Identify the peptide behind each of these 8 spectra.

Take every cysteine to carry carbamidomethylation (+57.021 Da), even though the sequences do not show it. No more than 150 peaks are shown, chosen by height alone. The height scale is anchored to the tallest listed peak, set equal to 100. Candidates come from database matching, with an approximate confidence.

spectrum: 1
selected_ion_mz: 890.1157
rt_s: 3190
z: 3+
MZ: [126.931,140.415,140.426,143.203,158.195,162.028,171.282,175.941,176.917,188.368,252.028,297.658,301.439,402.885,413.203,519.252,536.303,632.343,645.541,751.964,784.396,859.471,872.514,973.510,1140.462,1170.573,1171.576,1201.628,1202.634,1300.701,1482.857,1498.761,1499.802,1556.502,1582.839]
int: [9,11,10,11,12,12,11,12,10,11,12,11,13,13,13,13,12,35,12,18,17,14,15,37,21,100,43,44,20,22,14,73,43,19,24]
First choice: GDRLNVEVDTAPTVDLNQVLNETR
Probability correct: 0.90
Other contenders: none in contention
Observed mass: 2667.325 Da
Labelled peaks: 413.203 -> internal PTVD; 519.252 -> y4; 632.343 -> y5; 784.396 -> b7; 859.471 -> y7; 973.510 -> y8; 1170.573 -> b11; 1171.576 -> b11 M+1; 1201.628 -> y10; 1202.634 -> y10 M+1; 1300.701 -> y11; 1498.761 -> y13

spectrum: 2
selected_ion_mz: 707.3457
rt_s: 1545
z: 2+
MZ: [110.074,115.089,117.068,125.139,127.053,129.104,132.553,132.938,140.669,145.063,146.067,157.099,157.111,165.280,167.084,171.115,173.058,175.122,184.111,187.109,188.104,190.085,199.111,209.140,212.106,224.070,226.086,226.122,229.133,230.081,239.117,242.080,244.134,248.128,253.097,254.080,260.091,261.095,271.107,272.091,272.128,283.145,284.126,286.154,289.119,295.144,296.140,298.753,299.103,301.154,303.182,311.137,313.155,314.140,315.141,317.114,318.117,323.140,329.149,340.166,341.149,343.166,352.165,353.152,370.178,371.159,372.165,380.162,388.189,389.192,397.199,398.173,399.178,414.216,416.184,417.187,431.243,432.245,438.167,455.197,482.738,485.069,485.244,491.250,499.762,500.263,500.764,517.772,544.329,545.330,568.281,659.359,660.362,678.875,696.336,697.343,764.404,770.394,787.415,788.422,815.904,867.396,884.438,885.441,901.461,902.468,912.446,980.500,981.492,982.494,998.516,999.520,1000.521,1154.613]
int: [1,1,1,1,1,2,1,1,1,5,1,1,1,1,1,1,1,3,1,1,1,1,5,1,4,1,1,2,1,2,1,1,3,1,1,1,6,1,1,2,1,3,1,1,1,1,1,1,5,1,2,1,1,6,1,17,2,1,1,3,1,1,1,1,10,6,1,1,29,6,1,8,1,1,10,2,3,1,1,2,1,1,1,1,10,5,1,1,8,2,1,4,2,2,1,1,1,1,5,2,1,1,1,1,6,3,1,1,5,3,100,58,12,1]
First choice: SGDGVPNQDLQQR
Probability correct: 0.99
Other contenders: none in contention
Observed mass: 1412.677 Da
Labelled peaks: 117.068 -> a2; 127.053 -> b2-18; 129.104 -> internal GV-28; 145.063 -> b2; 146.067 -> b2 M+1; 157.099 -> internal GV; 157.111 -> y1-18; 173.058 -> internal GD; 175.122 -> y1; 184.111 -> internal PN-28; 212.106 -> internal PN; 230.081 -> internal GDG; 242.080 -> b3-18; 260.091 -> b3; 261.095 -> b3 M+1; 272.128 -> internal DGV; 286.154 -> y2-17; 289.119 -> a4; 299.103 -> b4-18; 303.182 -> y2; 317.114 -> b4; 318.117 -> b4 M+1; 329.149 -> internal GDGV; 340.166 -> internal PNQ; 388.189 -> a5; 389.192 -> a5 M+1; 398.173 -> b5-18; 399.178 -> b5-18 M+1; 414.216 -> y3-17; 416.184 -> b5; 417.187 -> b5 M+1; 431.243 -> y3; 432.245 -> y3 M+1; 455.197 -> internal PNQD; 485.244 -> internal QDLQ; 491.250 -> y8-17^2+; 499.762 -> y8^2+; 500.263 -> y8^2+ M+1; 500.764 -> y8^2+ M+2; 544.329 -> y4; 545.330 -> y4 M+1; 568.281 -> internal PNQDL; 659.359 -> y5; 660.362 -> y5 M+1; 770.394 -> y6-17; 787.415 -> y6; 788.422 -> y6 M+1; 884.438 -> y7-17; 885.441 -> y7-17 M+1; 901.461 -> y7; 902.468 -> y7 M+1; 980.500 -> y8-18; 981.492 -> y8-17; 982.494 -> y8-17 M+1; 998.516 -> y8; 999.520 -> y8 M+1; 1000.521 -> y8 M+2; 1154.613 -> y10

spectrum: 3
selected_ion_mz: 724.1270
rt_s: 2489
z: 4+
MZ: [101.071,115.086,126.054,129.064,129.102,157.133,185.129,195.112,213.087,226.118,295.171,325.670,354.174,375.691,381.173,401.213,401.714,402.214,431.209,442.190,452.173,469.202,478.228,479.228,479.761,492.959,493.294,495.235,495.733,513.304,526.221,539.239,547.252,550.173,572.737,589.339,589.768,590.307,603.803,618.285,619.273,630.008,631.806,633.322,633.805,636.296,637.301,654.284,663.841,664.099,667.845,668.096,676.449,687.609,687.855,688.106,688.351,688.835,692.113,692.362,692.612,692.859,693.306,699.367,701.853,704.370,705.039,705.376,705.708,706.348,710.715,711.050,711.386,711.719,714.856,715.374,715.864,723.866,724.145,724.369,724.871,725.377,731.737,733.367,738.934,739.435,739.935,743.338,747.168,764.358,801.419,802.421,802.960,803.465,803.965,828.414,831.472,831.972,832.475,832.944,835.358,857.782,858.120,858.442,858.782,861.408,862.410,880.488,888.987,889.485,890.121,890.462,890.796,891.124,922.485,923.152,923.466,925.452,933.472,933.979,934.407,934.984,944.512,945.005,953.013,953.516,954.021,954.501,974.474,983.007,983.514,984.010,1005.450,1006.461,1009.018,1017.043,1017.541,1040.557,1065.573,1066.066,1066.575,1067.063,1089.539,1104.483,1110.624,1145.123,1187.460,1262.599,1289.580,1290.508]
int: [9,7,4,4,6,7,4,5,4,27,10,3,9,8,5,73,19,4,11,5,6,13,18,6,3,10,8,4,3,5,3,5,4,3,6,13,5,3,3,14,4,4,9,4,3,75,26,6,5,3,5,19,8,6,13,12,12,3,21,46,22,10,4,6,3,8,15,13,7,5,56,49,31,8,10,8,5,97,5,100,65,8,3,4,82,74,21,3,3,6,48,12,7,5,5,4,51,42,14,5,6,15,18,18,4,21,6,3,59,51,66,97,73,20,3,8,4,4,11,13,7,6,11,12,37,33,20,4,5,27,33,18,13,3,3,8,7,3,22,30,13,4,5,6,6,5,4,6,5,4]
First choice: GAPPPADSAPQQN[Deamidated]GQPLRPLVPDASKQR
Probability correct: 0.99
Other contenders: none in contention
Observed mass: 2892.479 Da
Labelled peaks: 101.071 -> a2; 129.064 -> b2; 195.112 -> internal PP; 213.087 -> internal PD; 226.118 -> b3; 295.171 -> y5^2+; 354.174 -> internal PQQ; 381.173 -> internal PPAD; 401.213 -> y7^2+; 401.714 -> y7^2+ M+1; 402.214 -> y7^2+ M+2; 442.190 -> internal PADSA; 469.202 -> internal PQQN[Deamidated]; 478.228 -> internal PPPAD; 479.228 -> internal PPPAD M+1; 492.959 -> y13^3+; 493.294 -> y13^3+ M+1; 526.221 -> internal PQQN[Deamidated]G; 589.339 -> y5; 654.284 -> internal PQQN[Deamidated]GQ; 667.845 -> y25^4+; 676.449 -> internal PLRPLV; 692.113 -> y26^4+; 692.362 -> y26^4+ M+1; 692.612 -> y26^4+ M+2; 692.859 -> y26^4+ M+3; 704.370 -> y6; 710.715 -> y19^3+; 711.050 -> y19^3+ M+1; 711.386 -> y19^3+ M+2; 711.719 -> y19^3+ M+3; 738.934 -> y13^2+; 739.435 -> y13^2+ M+1; 739.935 -> y13^2+ M+2; 764.358 -> b9; 801.419 -> y7; 802.421 -> y7 M+1; 802.960 -> y14^2+; 803.465 -> y14^2+ M+1; 803.965 -> y14^2+ M+2; 831.472 -> y15^2+; 831.972 -> y15^2+ M+1; 832.475 -> y15^2+ M+2; 857.782 -> y24^3+; 858.120 -> y24^3+ M+1; 861.408 -> b10; 862.410 -> b10 M+1; 888.987 -> y16^2+; 889.485 -> y16^2+ M+1; 890.121 -> y25^3+; 890.462 -> y25^3+ M+1; 890.796 -> y25^3+ M+2; 891.124 -> y25^3+ M+3; 922.485 -> y26^3+; 944.512 -> y17-17^2+; 945.005 -> y17-17^2+ M+1; 953.013 -> y17^2+; 953.516 -> y17^2+ M+1; 954.021 -> y17^2+ M+2; 1017.043 -> y18^2+; 1017.541 -> y18^2+ M+1; 1065.573 -> y19^2+; 1066.066 -> y19^2+ M+1; 1066.575 -> y19^2+ M+2; 1110.624 -> y10; 1289.580 -> b14

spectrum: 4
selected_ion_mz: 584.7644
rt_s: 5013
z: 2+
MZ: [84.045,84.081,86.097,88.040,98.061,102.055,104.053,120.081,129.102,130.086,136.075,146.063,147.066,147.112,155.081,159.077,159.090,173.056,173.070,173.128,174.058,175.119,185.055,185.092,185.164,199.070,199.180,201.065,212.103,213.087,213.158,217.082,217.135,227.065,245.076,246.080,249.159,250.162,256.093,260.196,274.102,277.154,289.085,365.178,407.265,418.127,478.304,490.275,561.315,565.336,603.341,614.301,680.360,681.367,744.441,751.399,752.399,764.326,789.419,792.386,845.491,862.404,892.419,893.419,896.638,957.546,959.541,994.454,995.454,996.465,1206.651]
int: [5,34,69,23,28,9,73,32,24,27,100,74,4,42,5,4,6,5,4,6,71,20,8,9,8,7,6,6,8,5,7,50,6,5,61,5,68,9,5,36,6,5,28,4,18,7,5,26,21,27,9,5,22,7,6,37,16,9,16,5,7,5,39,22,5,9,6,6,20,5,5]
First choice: [Acetyl]-MDEADSAFLK
Probability correct: 0.99
Other contenders: none in contention
Observed mass: 1167.514 Da
Labelled peaks: 84.045 -> immonium E-18; 84.081 -> immonium K-17; 86.097 -> immonium L/I; 88.040 -> immonium D; 102.055 -> immonium E; 104.053 -> immonium M; 120.081 -> immonium F; 129.102 -> y1-18; 130.086 -> y1-17; 146.063 -> a1; 147.066 -> a1 M+1; 147.112 -> y1; 159.077 -> internal SA; 174.058 -> b1; 217.082 -> internal DE-28; 227.065 -> internal DE-18; 245.076 -> internal DE; 246.080 -> internal DE M+1; 256.093 -> internal ADS-18; 260.196 -> y2; 274.102 -> internal ADS; 289.085 -> b2; 407.265 -> y3; 418.127 -> b3; 478.304 -> y4; 565.336 -> y5; 680.360 -> y6; 681.367 -> y6 M+1; 751.399 -> y7; 752.399 -> y7 M+1

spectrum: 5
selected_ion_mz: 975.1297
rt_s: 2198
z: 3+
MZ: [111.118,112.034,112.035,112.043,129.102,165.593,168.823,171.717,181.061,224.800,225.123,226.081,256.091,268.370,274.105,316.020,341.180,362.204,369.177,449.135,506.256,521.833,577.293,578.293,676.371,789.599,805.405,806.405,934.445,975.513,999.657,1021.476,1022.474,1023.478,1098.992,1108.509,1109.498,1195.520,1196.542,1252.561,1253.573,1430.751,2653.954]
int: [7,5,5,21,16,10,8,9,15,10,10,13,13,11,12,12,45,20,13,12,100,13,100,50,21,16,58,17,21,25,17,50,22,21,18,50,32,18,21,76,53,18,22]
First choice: ESGLQQTEDKSLLNQGSSSEEVAGSSQK
Probability correct: 0.90
Other contenders: none in contention
Observed mass: 2922.367 Da
Labelled peaks: 129.102 -> y1-18; 225.123 -> y4^2+; 256.091 -> b3-18; 274.105 -> b3; 362.204 -> y3; 369.177 -> b4-18; 506.256 -> y5; 577.293 -> y6; 578.293 -> y6 M+1; 805.405 -> y8; 806.405 -> y8 M+1; 934.445 -> y9; 1021.476 -> y10; 1022.474 -> y10 M+1; 1023.478 -> y10 M+2; 1108.509 -> y11; 1196.542 -> y23-17^2+; 1252.561 -> y13; 1253.573 -> y13 M+1

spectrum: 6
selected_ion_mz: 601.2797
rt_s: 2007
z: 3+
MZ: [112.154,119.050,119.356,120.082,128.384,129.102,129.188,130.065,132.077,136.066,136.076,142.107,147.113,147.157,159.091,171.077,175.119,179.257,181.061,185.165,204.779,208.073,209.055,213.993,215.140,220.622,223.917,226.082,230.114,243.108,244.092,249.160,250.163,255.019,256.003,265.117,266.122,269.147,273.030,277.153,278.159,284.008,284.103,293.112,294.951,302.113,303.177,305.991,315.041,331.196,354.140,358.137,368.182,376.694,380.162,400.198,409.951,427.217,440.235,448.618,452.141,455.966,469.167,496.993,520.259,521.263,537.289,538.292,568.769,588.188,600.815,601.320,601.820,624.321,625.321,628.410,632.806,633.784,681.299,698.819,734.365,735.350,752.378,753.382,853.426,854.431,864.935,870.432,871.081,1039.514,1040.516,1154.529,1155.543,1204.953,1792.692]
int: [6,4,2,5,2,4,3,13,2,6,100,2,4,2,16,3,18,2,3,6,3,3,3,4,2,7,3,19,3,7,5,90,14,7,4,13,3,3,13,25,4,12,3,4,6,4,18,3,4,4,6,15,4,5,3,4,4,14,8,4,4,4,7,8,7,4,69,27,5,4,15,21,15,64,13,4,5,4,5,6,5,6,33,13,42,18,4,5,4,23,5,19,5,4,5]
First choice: LYENQDWTQSPHQR
Probability correct: 0.99
Other contenders: none in contention
Observed mass: 1800.817 Da
Labelled peaks: 136.076 -> immonium Y; 159.091 -> immonium W; 175.119 -> y1; 220.622 -> y3^2+; 226.082 -> internal EN-18; 230.114 -> internal TQ; 243.108 -> internal NQ; 244.092 -> internal EN; 249.160 -> a2; 250.163 -> a2 M+1; 265.117 -> internal YE-28; 266.122 -> internal HQ; 269.147 -> y4^2+; 277.153 -> b2; 278.159 -> b2 M+1; 293.112 -> internal YE; 302.113 -> internal DW; 303.177 -> y2; 358.137 -> internal NQD; 368.182 -> y6-17^2+; 376.694 -> y6^2+; 427.217 -> y7^2+; 440.235 -> y3; 520.259 -> y8^2+; 537.289 -> y4; 538.292 -> y4 M+1; 568.769 -> y9-18^2+; 624.321 -> y5; 625.321 -> y5 M+1; 698.819 -> y11^2+; 734.365 -> y6-18; 735.350 -> y6-17; 752.378 -> y6; 753.382 -> y6 M+1; 853.426 -> y7; 854.431 -> y7 M+1; 1039.514 -> y8; 1040.516 -> y8 M+1; 1154.529 -> y9; 1155.543 -> y9 M+1

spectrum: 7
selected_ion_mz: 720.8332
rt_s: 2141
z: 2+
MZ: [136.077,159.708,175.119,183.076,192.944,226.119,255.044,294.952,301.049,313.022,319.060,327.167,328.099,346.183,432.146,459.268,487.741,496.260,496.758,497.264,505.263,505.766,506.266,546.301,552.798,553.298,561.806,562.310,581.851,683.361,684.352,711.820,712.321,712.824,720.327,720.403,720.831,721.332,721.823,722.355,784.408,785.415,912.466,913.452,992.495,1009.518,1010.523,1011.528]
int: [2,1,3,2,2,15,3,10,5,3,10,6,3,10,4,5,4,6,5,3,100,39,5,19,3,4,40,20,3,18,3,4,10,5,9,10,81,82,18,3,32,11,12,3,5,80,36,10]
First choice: [Carbamyl]-CDLPQTHSLGNR
Probability correct: 0.90
Other contenders: none in contention
Observed mass: 1439.652 Da
Labelled peaks: 175.119 -> y1; 226.119 -> internal PQ; 327.167 -> internal PQT; 346.183 -> y3; 459.268 -> y4; 496.260 -> y9-18^2+; 496.758 -> y9-18^2+ M+1; 505.263 -> y9^2+; 505.766 -> y9^2+ M+1; 506.266 -> y9^2+ M+2; 546.301 -> y5; 552.798 -> y10-18^2+; 553.298 -> y10-17^2+; 561.806 -> y10^2+; 562.310 -> y10^2+ M+1; 683.361 -> y6; 712.321 -> parent-17^2+; 712.824 -> parent-17^2+ M+1; 784.408 -> y7; 785.415 -> y7 M+1; 912.466 -> y8; 992.495 -> y9-17; 1009.518 -> y9; 1010.523 -> y9 M+1; 1011.528 -> y9 M+2

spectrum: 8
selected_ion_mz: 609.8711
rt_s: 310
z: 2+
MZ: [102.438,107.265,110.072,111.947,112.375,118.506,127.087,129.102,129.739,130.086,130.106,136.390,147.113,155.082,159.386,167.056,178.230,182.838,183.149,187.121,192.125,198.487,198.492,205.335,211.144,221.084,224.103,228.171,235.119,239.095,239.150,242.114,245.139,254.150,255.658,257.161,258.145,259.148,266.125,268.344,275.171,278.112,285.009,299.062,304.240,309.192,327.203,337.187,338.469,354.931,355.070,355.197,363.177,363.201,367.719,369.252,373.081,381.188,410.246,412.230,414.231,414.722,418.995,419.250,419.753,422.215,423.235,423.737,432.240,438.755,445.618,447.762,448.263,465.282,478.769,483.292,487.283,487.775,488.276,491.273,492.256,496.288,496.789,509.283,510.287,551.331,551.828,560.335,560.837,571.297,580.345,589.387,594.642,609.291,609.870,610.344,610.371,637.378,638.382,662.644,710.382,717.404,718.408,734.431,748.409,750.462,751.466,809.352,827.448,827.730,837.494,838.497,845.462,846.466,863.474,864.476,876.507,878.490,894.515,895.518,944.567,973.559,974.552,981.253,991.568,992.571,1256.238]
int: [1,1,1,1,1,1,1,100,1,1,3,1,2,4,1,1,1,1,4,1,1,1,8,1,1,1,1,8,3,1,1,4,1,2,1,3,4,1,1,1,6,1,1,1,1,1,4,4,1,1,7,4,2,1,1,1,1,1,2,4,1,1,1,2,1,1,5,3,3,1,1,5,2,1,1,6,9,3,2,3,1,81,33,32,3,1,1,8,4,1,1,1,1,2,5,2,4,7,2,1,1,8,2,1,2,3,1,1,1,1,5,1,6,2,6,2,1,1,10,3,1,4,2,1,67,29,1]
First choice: VKPGSIKPHQK
Probability correct: 0.99
Other contenders: none in contention
Observed mass: 1217.728 Da
Labelled peaks: 110.072 -> immonium H; 127.087 -> internal PG-28; 129.102 -> y1-18; 130.086 -> y1-17; 130.106 -> y1-18 M+1; 147.113 -> y1; 155.082 -> internal PG; 211.144 -> b2-17; 224.103 -> internal PGS-18; 228.171 -> b2; 235.119 -> internal PH; 242.114 -> internal PGS; 257.161 -> y2-18; 258.145 -> y2-17; 259.148 -> y2-17 M+1; 266.125 -> internal HQ; 275.171 -> y2; 355.197 -> internal PGSI; 363.177 -> internal PHQ; 410.246 -> y7-18^2+; 412.230 -> y3; 419.250 -> y7^2+; 419.753 -> y7^2+ M+1; 438.755 -> y8-18^2+; 447.762 -> y8^2+; 448.263 -> y8^2+ M+1; 483.292 -> internal PGSIK; 487.283 -> y9-18^2+; 487.775 -> y9-17^2+; 488.276 -> y9-17^2+ M+1; 491.273 -> y4-18; 492.256 -> y4-17; 496.288 -> y9^2+; 496.789 -> y9^2+ M+1; 509.283 -> y4; 510.287 -> y4 M+1; 551.331 -> y10-18^2+; 551.828 -> y10-18^2+ M+1; 560.335 -> y10^2+; 560.837 -> y10^2+ M+1; 580.345 -> internal PGSIKP; 609.870 -> parent^2+; 610.371 -> parent^2+ M+1; 637.378 -> y5; 638.382 -> y5 M+1; 750.462 -> y6; 751.466 -> y6 M+1; 837.494 -> y7; 838.497 -> y7 M+1; 876.507 -> y8-18; 894.515 -> y8; 895.518 -> y8 M+1; 944.567 -> b9; 973.559 -> y9-18; 991.568 -> y9; 992.571 -> y9 M+1

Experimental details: The sample derives from Homo sapiens. Fragmentation | HCD.